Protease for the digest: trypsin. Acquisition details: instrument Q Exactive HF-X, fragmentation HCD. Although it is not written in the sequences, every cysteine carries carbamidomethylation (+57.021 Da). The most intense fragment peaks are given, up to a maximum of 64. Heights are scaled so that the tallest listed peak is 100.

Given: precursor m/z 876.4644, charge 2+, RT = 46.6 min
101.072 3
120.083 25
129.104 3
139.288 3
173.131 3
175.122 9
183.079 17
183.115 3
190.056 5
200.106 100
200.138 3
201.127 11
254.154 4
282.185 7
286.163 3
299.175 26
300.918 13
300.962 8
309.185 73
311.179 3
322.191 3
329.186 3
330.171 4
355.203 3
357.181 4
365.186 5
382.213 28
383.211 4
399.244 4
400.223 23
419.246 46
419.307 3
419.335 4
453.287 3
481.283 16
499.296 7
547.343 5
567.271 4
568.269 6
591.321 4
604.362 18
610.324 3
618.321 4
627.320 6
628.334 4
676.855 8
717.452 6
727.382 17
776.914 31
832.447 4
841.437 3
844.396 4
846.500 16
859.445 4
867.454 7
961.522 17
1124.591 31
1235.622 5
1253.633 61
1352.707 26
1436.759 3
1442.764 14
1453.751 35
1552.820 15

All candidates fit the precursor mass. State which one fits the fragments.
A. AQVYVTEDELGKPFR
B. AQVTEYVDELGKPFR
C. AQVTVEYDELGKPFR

Answer: C
Tally of matched b and y ions: 14 for A, 17 for B and 22 for C.

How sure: high, 99%
Peak annotations: 101.072 is immonium Q; 120.083 is immonium F; 173.131 is int. VT-CO; 175.122 is y1; 183.079 is b2-NH3; 183.115 is int. VT-H2O; 200.106 is b2; 201.127 is int. VT; 299.175 is b3; 322.191 is y2; 329.186 is int. QVT; 330.171 is int. TVE; 382.213 is b4-H2O; 400.223 is b4; 419.246 is y3; 481.283 is b5-H2O; 499.296 is b5; 547.343 is y4; 604.362 is y5; 610.324 is b6-H2O; 618.321 is y10-H2O++; 627.320 is y10++; 628.334 is b6; 676.855 is y11++; 717.452 is y6; 727.382 is y12++; 776.914 is y13++; 846.500 is y7; 867.454 is p-H2O++; 961.522 is y8; 1124.591 is y9; 1235.622 is y10-H2O; 1253.633 is y10; 1352.707 is y11; 1453.751 is y12; 1552.820 is y13